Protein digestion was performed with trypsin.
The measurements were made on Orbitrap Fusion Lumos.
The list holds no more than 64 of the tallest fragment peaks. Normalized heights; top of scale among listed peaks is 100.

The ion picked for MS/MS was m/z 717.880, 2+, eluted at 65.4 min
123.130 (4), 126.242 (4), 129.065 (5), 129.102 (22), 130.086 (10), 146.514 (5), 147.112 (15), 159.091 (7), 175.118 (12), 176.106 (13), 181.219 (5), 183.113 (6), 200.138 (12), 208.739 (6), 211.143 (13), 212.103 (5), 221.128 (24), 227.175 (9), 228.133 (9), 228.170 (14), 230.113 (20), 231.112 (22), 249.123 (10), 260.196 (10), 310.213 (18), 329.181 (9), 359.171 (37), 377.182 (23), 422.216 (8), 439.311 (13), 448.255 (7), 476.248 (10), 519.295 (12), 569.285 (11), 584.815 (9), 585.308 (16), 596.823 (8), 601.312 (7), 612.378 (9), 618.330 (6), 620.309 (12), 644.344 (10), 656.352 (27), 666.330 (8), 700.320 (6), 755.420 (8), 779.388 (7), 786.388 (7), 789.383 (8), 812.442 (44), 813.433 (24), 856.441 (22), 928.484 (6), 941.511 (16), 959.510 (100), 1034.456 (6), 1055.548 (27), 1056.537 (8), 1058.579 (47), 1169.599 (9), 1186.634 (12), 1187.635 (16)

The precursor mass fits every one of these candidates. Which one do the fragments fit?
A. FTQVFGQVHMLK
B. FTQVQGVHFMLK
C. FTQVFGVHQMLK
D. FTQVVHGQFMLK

C, which is FTQVFGVHQMLK. How many b and y ions match? 11 for A, 9 for B, 13 for C and 9 for D.

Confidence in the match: 99%
Peak annotations: {"y1-H2O": 129.102, "y1-NH3": 130.086, "y1": 147.112, "int(QV-CO)": 200.138, "int(TQ-H2O)": 212.103, "a2": 221.128, "int(QV)": 228.133, "int(TQ)": 230.113, "b2-H2O": 231.112, "b2": 249.123, "y2": 260.196, "int(TQV)": 329.181, "b3-H2O": 359.171, "b3": 377.182, "int(GVHQ)": 422.216, "a4": 448.255, "b4": 476.248, "y4": 519.295, "y10-NH3^2": 585.308, "y11^2": 644.344, "y5": 656.352, "y6": 755.420, "y7": 812.442, "y8": 959.510, "y9": 1058.579, "y10": 1186.634, "y10 isotope": 1187.635}